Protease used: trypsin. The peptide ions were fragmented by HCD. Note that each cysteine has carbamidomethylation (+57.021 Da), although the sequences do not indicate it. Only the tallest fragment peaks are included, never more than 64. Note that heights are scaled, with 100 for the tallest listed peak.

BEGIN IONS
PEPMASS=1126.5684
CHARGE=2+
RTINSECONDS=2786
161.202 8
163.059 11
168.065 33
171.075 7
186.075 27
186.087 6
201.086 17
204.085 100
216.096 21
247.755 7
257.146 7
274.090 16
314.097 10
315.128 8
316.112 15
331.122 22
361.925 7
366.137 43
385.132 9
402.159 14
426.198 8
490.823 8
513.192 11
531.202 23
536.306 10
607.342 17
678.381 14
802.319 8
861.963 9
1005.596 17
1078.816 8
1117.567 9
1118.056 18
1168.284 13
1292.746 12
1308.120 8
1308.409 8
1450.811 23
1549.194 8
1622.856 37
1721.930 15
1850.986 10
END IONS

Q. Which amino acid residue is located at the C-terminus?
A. The residue is lysine (K).

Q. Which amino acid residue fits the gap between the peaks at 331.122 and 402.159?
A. The spacing comes out at 71.037. That corresponds to alanine (A), residue mass 71.037.

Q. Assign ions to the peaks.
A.
y4	536.306
y5	607.342
y6	678.381
y9	1005.596
y12	1292.746
y14	1450.811
y16	1622.856
y17	1721.930
y18	1850.986
b2	216.096
b3	331.122
b4	402.159
b5	531.202
b8	802.319
b3-NH3	314.097
b4-NH3	385.132
b5-H2O	513.192
prec-H2O²⁺	1117.567
prec-NH3²⁺	1118.056
AE internal	201.086
QDA internal	315.128
DAE internal	316.112

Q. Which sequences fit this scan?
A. SQDAEVGDGTTSVTLLAAEFLK
Probability correct: 0.99
Runners-up: n/a

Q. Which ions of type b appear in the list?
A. b2, b3, b4, b5 and b8.

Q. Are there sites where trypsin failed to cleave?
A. The peptide contains none.

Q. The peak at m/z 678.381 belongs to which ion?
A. m/z 678.381 is y6: the last 6 residues (AAEFLK), charge 1+.

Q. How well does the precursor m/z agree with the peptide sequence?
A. Theoretical m/z = 1126.5683, thus error = +0.1 ppm.